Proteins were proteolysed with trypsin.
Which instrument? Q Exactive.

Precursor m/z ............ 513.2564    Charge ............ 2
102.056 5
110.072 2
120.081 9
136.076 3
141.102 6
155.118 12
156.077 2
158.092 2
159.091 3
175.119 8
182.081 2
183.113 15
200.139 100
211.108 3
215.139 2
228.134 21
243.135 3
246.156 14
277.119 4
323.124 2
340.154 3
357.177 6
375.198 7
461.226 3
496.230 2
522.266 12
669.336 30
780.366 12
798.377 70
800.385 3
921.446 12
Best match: NLEEFFAR
How sure: strong, 95%
Modifications: none | Elemental formula: C47H68N12O14 | Matched intensity: 74% | Backbone bonds with an ion: 4 of 7 | Observed mass: 1024.498 Da | Order not fixed by the main ion series: N1-L2, E4-F6
Peaks accounted for: 102.056 = imm. E; 120.081 = imm. F; 158.092 = y(1)-NH3; 175.119 = y(1); 200.139 = a(2); 211.108 = b(2)-NH3; 215.139 = internal LE-CO; 228.134 = b(2); 243.135 = internal LE; 246.156 = y(2); 277.119 = internal EF; 340.154 = b(3)-NH3; 357.177 = b(3); 669.336 = y(5); 798.377 = y(6)